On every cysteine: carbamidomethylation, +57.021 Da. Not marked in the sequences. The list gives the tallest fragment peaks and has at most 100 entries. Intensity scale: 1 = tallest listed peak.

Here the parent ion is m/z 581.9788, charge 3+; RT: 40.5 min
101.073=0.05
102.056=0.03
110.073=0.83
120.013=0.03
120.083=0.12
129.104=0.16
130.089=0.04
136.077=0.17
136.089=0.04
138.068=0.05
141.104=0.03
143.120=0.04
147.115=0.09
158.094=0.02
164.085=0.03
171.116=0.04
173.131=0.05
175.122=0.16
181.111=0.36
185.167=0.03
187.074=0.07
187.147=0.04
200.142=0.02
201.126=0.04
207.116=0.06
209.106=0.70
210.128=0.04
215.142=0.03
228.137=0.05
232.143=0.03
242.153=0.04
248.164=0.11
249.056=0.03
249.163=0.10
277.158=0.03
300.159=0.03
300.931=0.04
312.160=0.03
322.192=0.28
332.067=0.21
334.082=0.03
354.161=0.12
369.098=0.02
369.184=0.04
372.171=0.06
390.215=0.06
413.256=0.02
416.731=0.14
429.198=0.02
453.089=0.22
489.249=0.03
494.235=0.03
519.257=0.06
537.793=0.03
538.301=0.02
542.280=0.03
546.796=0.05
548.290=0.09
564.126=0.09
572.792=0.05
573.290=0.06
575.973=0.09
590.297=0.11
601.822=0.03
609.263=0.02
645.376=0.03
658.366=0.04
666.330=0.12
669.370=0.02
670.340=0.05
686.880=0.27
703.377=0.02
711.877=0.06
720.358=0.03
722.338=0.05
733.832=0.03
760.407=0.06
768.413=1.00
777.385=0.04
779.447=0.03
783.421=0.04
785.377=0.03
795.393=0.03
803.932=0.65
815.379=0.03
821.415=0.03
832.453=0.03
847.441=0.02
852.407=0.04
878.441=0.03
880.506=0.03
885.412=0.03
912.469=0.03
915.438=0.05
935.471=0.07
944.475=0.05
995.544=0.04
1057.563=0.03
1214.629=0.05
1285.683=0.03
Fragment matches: y12++ 768.413; Imm-H 110.073; b2+ 209.106; y13++ 803.932; a2+ 181.111; y2+ 322.192; y11++ 686.880; Imm-Y 136.077; y1+ 175.122; y6++ 416.731; b3-H2O+ 354.161; Imm-F 120.083; prec-H2O+++ 575.973; y4+ 548.290; b12++ 711.877; b3+ 372.171; Imm-Q 101.073; b6+ 670.340; y7-NH3+ 944.475; b7+ 783.421; y10++ 658.366; int. GL-CO 143.120; int. GL 171.116; int. LQ 242.153; b5+ 542.280; Imm-E 102.056; y8-NH3+ 1057.563; b8+ 912.469; y9++ 601.822; y6+ 832.453; y8++ 537.793; b4+ 429.198; y1-NH3+ 158.094
Potential peptides:
#1 HAYGLQLEQRPEFR, very strong, 99%
Formula: C78H118N24O22 | Calculated monoisotopic mass: 1742.8853 Da | Matched intensity: 63% | Bond coverage: 11 of 13 | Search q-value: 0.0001 | Measured neutral mass: 1742.915 Da

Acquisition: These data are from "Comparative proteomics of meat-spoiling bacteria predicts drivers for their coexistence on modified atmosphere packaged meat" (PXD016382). The sample: material: bacterial cells; medium: meat simulation medium; time: exponential growth phase. Enzyme used for proteolysis: trypsin. Instrument = Q Exactive HF-X; fragmentation = HCD.